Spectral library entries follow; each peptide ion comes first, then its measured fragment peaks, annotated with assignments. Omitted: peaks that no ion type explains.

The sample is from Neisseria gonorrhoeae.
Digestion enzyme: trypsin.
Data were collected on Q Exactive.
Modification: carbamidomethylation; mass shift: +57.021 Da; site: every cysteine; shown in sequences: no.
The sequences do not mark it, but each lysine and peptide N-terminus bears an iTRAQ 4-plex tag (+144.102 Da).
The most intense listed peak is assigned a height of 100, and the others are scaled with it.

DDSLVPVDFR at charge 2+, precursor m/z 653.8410
120.081 Th, 13 = immonium F;
145.109 Th, 30 = whole tag;
175.119 Th, 22 = y1;
232.142 Th, 12 = a1;
312.155 Th, 12 = PVD internal;
317.176 Th, 14 = y5++;
322.187 Th, 100 = y2;
375.164 Th, 24 = b2;
444.185 Th, 18 = b3-H2O;
462.196 Th, 27 = b3;
547.286 Th, 19 = a4;
557.270 Th, 26 = b4-H2O;
575.279 Th, 33 = b4;
633.336 Th, 30 = y5;
674.350 Th, 19 = b5;
932.518 Th, 23 = y8;
1047.549 Th, 12 = y9
Conf.: 0.99